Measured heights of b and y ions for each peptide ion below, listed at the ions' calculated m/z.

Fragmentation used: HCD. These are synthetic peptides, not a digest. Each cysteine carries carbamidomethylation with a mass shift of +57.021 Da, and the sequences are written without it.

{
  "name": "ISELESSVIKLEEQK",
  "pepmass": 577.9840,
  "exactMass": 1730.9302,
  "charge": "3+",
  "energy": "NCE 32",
  "x": [147.113, 201.123, 275.171, 330.166, 533.257, 537.314, 580.830, 645.351, 646.341, 701.893, 766.414, 774.436, 793.420, 809.930, 887.520, 986.588, 1160.652],
  "RelativeIntensity": [657, 513, 129, 146, 141, 100, 155, 430, 248, 390, 578, 231, 133, 999, 247, 92, 216],
  "ion": ["y1", "b2", "y2", "b3", "y4", "y9^2+", "y10^2+", "y11^2+", "y5", "y12^2+", "y13^2+", "y6", "b14^2+", "y14^2+", "y7", "y8", "y10"]
}

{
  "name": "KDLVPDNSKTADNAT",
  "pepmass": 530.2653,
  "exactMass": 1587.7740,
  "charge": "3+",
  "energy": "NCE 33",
  "x": [120.066, 191.103, 244.129, 357.213, 456.282, 553.334, 642.825, 668.361, 699.847, 782.404, 869.436],
  "RelativeIntensity": [999, 79, 323, 128, 592, 29, 154, 80, 56, 38, 78],
  "ion": ["y1", "y2", "b2", "b3", "b4", "b5", "b12^2+", "b6", "b13^2+", "b7", "b8"]
}

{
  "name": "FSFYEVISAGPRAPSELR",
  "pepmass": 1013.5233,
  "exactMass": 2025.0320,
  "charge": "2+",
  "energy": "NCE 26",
  "x": [175.119, 235.108, 288.203, 382.176, 491.775, 527.294, 570.810, 601.330, 627.352, 672.367, 674.282, 676.886, 773.350, 822.939, 886.435, 896.473, 982.543, 1044.504, 1140.612, 1354.679, 1425.716, 1738.844, 1851.928],
  "RelativeIntensity": [338, 29, 999, 51, 44, 31, 35, 112, 39, 120, 63, 230, 95, 34, 43, 34, 48, 35, 32, 86, 94, 468, 109],
  "ion": ["y1", "b2", "y2", "b3", "y9^2+", "y10^2+", "y11^2+", "y5", "y12^2+", "y6", "b5", "y13^2+", "b6", "y15^2+", "b7", "y16^2+", "y9", "b9", "y11", "b12", "b13", "b16", "b17"]
}

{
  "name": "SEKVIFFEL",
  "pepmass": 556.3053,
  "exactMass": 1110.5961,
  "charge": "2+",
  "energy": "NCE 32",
  "x": [132.102, 217.082, 345.177, 408.213, 426.237, 444.245, 555.281, 557.329, 704.398, 851.466, 980.509],
  "RelativeIntensity": [999, 216, 237, 187, 237, 355, 193, 453, 968, 363, 264],
  "ion": ["y1", "b2", "b3", "y3", "b7^2+", "b4", "y4", "b5", "b6", "b7", "b8"]
}